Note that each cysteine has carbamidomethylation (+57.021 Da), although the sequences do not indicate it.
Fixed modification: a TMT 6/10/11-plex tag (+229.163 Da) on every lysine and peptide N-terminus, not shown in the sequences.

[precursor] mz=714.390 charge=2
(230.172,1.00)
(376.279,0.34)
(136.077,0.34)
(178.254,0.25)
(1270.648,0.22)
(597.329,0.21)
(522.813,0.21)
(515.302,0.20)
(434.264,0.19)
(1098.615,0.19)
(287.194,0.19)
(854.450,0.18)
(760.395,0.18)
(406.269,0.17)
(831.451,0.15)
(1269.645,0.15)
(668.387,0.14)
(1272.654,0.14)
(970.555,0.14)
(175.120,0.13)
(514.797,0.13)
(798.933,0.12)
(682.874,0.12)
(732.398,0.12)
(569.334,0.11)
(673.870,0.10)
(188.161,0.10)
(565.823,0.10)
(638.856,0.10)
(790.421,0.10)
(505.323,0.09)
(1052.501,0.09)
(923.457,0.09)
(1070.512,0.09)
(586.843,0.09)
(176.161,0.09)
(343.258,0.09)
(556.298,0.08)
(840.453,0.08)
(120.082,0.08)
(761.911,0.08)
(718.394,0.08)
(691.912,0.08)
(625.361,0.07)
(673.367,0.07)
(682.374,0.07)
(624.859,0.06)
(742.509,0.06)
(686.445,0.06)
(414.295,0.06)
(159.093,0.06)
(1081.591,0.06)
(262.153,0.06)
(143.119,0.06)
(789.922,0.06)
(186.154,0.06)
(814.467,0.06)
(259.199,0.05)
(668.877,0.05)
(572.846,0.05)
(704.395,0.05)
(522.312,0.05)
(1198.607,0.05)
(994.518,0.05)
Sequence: GFYYYEK
Match probability: 0.99
Modified residues: only the fixed ones
Molecular formula: C65[13C]8H100N10[15N]2O17
Monoisotopic mass: 1426.7538 Da
Bond coverage: 6 of 6
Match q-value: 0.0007
Source protein: Methylenetetrahydrofolate reductase (Dhaf_0077, B8FY41)
Residues: 329-335
Specificity: one end was not made by the enzyme
Stretches of unproven order: none
Peak annotations: 120.082 [imm F]; 136.077 [imm Y]; 230.172 [whole tag]; 259.199 [a(1)+]; 287.194 [b(1)+]; 376.279 [y(1)+]; 406.269 [a(2)+]; 434.264 [b(2)+]; 505.323 [y(2)+]; 569.334 [a(3)+]; 597.329 [b(3)+]; 668.387 [y(3)+]; 732.398 [a(4)+]; 760.395 [b(4)+]; 831.451 [y(4)+]; 923.457 [b(5)+]; 994.518 [y(5)+]; 1052.501 [b(6)+]

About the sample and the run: Sample origin: Desulfitobacterium hafniense DCB-2. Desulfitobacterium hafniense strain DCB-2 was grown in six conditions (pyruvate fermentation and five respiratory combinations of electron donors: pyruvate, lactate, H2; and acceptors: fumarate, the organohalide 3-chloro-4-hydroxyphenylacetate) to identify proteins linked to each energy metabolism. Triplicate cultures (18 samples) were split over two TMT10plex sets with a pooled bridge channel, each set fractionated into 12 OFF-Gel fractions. The sample: strain: DCB-2; material: cells; extract: OFF-Gel peptide fraction; fraction: 06. Proteolysis was carried out with trypsin. The fragmentation method was HCD, and the measurements were made on Orbitrap Fusion Lumos.